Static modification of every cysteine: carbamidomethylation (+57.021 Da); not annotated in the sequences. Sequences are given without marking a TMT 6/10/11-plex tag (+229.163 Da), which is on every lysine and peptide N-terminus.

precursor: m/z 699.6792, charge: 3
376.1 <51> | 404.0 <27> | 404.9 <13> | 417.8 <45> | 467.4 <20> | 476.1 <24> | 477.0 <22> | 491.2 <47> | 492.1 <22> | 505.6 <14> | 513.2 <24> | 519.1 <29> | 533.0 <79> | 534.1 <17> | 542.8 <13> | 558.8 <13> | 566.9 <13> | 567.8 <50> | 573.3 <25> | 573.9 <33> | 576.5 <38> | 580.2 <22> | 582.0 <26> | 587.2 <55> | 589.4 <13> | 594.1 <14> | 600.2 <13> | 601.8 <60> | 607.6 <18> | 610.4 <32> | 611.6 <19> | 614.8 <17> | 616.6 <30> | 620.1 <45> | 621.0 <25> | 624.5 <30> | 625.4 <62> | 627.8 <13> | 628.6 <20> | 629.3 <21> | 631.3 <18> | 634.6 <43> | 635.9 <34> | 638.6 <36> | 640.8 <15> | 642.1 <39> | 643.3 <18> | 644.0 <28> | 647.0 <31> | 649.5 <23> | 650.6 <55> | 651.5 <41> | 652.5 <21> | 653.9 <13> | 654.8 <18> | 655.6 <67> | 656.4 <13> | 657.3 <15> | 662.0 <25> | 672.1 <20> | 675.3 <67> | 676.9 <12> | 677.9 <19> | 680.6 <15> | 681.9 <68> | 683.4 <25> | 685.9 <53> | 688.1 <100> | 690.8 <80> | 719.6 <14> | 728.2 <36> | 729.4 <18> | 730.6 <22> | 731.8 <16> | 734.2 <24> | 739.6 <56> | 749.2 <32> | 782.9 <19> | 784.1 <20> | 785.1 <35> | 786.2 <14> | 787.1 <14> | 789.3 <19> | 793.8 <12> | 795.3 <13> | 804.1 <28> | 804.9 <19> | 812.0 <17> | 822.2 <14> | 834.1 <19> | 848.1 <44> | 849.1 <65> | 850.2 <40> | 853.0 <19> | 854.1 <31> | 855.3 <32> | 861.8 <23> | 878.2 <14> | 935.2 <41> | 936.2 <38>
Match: GLLSQGS(ph)PLSWEETQR
How sure: 95%
Cleavages seen: 7 of 15 | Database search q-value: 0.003 | Observed mass: 2096.016 Da | Order not fixed by the main ion series: G1-L3, G6-L9, W11-E12, T14-R16
Peak labels: y3+ (404.0) | b3+ (513.2) | y4+ (533.0) | y4+ isotope (534.1) | b4+ (600.2) | b10++ (625.4) | b5+ (728.2) | b5+ isotope (729.4) | y12++ (749.2) | b12++ (782.9) | y6+ (848.1) | y14++ or b14-H3PO4++ (849.1) | y7+ (935.2)

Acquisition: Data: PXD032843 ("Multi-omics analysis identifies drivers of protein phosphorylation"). Derived from Mus musculus. Sample conditions: strain: Collaborative Cross strains (mixed in multiplex); material: liver; treatment: fasted 6 hours; extract: Fe-NTA phosphopeptide enrichment; multiplexed samples: male and female mice of 58 Collaborative Cross strains plus pooled reference. Protease: trypsin. Fragmentation type: CID. Fragments were measured at unit resolution, so match them within 0.5 m/z.